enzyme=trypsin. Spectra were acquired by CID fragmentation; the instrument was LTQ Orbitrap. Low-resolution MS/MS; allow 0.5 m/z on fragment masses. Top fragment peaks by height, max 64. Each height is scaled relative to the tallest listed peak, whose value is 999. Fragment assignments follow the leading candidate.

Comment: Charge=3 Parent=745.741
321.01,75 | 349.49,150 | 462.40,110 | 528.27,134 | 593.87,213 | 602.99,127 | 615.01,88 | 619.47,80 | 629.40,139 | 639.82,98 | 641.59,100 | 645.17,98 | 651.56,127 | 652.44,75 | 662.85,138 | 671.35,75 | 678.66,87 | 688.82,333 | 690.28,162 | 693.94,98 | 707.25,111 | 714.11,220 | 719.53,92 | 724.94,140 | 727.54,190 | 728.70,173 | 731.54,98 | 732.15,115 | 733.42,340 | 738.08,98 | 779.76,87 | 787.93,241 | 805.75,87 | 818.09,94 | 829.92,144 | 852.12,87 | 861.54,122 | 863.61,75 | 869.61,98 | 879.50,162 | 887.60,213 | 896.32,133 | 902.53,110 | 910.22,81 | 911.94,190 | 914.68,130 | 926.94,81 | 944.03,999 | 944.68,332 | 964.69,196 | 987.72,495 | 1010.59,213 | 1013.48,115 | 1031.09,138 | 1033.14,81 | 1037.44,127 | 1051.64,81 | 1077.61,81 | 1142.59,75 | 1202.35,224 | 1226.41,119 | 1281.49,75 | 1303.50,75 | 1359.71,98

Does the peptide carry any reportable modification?
No.

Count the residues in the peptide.
21 amino acid residues.

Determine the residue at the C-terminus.
The residue is arginine (R).

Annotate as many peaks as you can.
462.40: y4 | 602.99: b12^2+ | 731.54: b14^2+ | 787.93: b15^2+ | 852.12: b16^2+ | 861.54: b8-NH3 | 887.60: b17^2+ | 902.53: y8 | 944.03: b18^2+ | 987.72: b19^2+ | 1013.48: y9-H2O | 1031.09: b20^2+

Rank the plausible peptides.
SLGHQELILGGVEQLQALSSR
Conf.: 0.99

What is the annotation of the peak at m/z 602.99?
Ion b12^2+ is the peak at m/z 602.99: the first 12 residues (SLGHQELILGGV), charge 2+.

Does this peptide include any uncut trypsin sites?
None present.